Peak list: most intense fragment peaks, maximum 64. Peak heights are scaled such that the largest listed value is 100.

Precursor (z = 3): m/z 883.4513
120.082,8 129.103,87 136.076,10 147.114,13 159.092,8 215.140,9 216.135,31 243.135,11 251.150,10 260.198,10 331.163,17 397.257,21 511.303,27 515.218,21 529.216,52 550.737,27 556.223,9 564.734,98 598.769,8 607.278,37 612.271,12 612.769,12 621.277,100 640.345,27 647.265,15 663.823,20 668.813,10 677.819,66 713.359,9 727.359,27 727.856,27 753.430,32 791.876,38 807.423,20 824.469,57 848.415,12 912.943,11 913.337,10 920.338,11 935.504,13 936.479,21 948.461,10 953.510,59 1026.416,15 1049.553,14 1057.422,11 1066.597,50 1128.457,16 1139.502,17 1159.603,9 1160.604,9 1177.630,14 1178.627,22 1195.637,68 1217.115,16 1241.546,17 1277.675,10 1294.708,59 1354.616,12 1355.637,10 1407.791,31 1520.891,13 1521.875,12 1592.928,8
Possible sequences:
* SKDSNDGSEHALLVELEALENHLK (very strong, 99%)
Modifications: none; Calculated monoisotopic mass: 2647.3089 Da; Mass error: +8.7 ppm; Matched intensity: 84%; Bond coverage: 17 of 23; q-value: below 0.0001; Organism: Arabidopsis thaliana; Measured neutral mass: 2647.332 Da; Residues whose order the peaks leave open: S1-K2, S4-D6, G7-H10
Interpreted peaks: 129.103 -> y1-H2O | 147.114 -> y1 | 215.140 -> internal EL-CO | 216.135 -> b2 | 243.135 -> internal EL | 251.150 -> internal HL | 260.198 -> y2 | 331.163 -> b3 | 397.257 -> y3 | 511.303 -> y4 | 515.218 -> b5-NH3 | 529.216 -> b10^2 | 556.223 -> b11-NH3^2 | 564.734 -> b11^2 | 612.271 -> b12-H2O^2 | 612.769 -> b12-NH3^2 | 621.277 -> b12^2 | 640.345 -> y5 | 647.265 -> b6 | 668.813 -> b13-H2O^2 | 677.819 -> b13^2 | 727.359 -> b14^2 | 727.856 -> b14^2 isotope | 753.430 -> y6 | 791.876 -> b15^2 | 824.469 -> y7 | 848.415 -> b16^2 | 912.943 -> b17^2 | 935.504 -> y8-H2O | 936.479 -> y8-NH3 | 948.461 -> b18^2 | 953.510 -> y8 | 1057.422 -> b10 | 1066.597 -> y9 | 1128.457 -> b11 | 1159.603 -> y21^2 | 1177.630 -> y10-H2O | 1178.627 -> y10-NH3 | 1195.637 -> y10 | 1217.115 -> y22^2 | 1241.546 -> b12 | 1277.675 -> y11-NH3 | 1294.708 -> y11 | 1354.616 -> b13 | 1407.791 -> y12 | 1520.891 -> y13

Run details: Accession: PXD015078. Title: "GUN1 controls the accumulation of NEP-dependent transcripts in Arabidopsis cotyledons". Sample: Arabidopsis thaliana. Sample conditions: strain: Col-0; genotype: wild type; material: seedlings (cotyledons); treatment: lincomycin; time: 6 days after sowing; extract: soluble protein fraction. Proteins were subjected to digestion with trypsin. Measured on Q Exactive.